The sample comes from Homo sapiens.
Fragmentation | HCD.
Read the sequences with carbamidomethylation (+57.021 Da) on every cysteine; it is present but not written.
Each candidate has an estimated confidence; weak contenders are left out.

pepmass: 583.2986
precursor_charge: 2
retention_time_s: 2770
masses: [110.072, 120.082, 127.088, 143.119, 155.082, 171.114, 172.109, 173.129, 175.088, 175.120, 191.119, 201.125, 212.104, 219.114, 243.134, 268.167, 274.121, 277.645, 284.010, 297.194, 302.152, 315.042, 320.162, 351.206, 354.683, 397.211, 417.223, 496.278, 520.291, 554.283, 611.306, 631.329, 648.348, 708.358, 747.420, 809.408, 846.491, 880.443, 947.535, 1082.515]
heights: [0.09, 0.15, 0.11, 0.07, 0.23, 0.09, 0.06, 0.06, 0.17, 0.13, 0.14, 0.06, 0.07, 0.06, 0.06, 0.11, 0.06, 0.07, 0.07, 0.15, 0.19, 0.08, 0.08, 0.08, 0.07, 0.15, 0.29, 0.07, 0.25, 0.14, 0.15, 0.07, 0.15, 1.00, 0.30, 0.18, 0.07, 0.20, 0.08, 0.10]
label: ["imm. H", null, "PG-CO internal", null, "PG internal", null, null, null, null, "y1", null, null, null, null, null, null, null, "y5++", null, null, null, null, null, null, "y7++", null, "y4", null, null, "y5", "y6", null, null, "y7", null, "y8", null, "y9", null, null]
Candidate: VWATPGHGGQR
Reliability: 99%
Modified residues: none | Molecular formula: C51H76N18O14 | Monoisotopic mass: 1164.5788 Da | Bond coverage: 7 of 10 | Protein: Metallo-beta-lactamase domain-containing protein 1 (MBLAC1, A4D2B0) | Species: Homo sapiens | Observed mass: 1164.583 Da